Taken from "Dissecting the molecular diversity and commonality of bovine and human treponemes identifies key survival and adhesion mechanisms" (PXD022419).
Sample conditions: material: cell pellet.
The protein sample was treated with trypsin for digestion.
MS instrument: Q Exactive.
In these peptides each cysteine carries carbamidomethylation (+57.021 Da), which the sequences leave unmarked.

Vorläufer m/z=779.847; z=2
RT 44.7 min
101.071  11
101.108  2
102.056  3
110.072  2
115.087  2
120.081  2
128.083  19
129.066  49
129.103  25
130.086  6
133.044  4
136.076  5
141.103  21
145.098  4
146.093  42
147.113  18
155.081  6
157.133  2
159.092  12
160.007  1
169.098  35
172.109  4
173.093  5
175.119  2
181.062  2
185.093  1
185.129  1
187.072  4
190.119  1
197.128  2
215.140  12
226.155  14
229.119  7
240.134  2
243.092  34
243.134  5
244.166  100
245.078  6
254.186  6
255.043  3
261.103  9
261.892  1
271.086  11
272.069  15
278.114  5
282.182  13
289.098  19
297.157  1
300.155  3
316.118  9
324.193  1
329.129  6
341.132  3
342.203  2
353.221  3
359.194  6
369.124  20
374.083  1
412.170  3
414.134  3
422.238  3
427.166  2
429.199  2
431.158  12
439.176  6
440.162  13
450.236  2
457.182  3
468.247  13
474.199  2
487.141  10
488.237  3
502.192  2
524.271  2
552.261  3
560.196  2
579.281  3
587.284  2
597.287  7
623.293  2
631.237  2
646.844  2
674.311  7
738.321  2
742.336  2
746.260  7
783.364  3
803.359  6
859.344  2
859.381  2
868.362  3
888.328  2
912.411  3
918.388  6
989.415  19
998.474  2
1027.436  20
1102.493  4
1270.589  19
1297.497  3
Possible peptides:
1) QCPAIADEWEDPK 99%
Chemical formula: C67H99N17O24S | Calculated monoisotopic mass: 1557.6770 Da | Matched intensity: 53% | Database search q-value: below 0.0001 | Protein: Phosphoenolpyruvate carboxykinase [GTP] (pckG, A0AA87NJW4) | Measured neutral mass: 1557.679 Da | Stretches of unproven order: Q1-C2
Fragment ions: y1 at 147.113 | y2 at 244.166 | y3 at 359.194 | y4 at 488.237 | y5 at 674.311 | y6 at 803.359 | y7 at 918.388 | y8 at 989.415 | y9 at 1102.493 | y10++ at 587.284 | y11 at 1270.589 | b2 at 289.098 | b4 at 457.182 | y1-H2O at 129.103 | y1-NH3 at 130.086 | y2-H2O at 226.155 | b2-H2O at 271.086 | b2-NH3 at 272.069 | b3-NH3 at 369.124 | b4-H2O at 439.176 | b4-NH3 at 440.162 | b5-H2O at 552.261 | b6-H2O at 623.293 | b7-H2O at 738.321 | b8-NH3 at 868.362 | b11-H2O at 1297.497 | a1 at 101.071 | a2 at 261.103 | int. PAI at 282.182 | int. IAD at 300.155 | int. CPA at 329.129 | int. PAIA at 353.221 | int. IADE at 429.199 | int. DEW at 431.158 | int. PAIAD at 468.247 | int. ADEW at 502.192 | int. DEWE at 560.196 | int. PAIADE at 597.287 | imm K at 101.108 | imm E at 102.056 | imm C(cam) at 133.044 | imm W at 159.092